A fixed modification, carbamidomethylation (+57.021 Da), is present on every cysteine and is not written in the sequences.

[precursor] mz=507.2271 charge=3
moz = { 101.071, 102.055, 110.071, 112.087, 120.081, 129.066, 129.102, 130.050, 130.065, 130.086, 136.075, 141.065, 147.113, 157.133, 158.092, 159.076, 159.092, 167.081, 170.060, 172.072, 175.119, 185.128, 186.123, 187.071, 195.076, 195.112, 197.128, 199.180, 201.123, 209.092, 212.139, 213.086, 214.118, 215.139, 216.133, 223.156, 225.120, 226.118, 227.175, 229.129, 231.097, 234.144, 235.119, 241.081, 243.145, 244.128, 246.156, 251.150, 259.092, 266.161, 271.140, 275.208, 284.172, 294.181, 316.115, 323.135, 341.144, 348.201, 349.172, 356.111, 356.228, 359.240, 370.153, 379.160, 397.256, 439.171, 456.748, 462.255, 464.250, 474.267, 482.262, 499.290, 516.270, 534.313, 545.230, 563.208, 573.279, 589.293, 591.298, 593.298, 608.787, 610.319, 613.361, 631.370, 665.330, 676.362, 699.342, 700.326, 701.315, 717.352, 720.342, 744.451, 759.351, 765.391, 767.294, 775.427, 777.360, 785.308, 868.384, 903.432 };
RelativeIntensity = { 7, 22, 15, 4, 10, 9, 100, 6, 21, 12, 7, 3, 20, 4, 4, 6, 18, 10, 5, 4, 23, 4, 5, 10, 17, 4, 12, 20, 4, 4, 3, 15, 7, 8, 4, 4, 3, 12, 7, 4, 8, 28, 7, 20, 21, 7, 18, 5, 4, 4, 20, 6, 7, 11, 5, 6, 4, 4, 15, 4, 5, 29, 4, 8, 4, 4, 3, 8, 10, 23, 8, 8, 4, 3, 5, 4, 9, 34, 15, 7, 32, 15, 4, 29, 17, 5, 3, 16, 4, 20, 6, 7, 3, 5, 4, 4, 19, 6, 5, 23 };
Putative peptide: EEDDKWQDDLAR (99%)
Modified residues: none
Elemental formula: C63H94N18O26
Theoretical neutral mass: 1518.6587 Da
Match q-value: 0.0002
Protein: LIM and calponin homology domains-containing protein 1 (LIMCH1, Q9UPQ0)
Organism: Homo sapiens
Order not shown by the fragments: none
Fragment matches: Imm-Q 101.071, a1 102.055, Imm-R-NH3 112.087, y1-NH3 158.092, Imm-W 159.092, y1 175.119, y2-NH3 229.129, a2 231.097, b2-H2O 241.081, y2 246.156, b2 259.092, b3-H2O 356.111, y3 359.240, y4 474.267, y8^2 516.270, y5 589.293, y6-H2O 699.342, y6-NH3 700.326, y6 717.352, b6-H2O 785.308, y7 903.432

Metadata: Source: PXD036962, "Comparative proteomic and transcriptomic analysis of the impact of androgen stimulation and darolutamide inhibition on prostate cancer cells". Species: Homo sapiens. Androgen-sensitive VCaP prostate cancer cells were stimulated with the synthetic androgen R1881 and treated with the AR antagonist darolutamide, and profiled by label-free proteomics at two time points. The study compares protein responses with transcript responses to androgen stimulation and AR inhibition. Sample conditions: strain: VCaP; material: prostate cancer cell line. Cleavage enzyme: trypsin. Instrument and fragmentation method: Q Exactive Plus, HCD.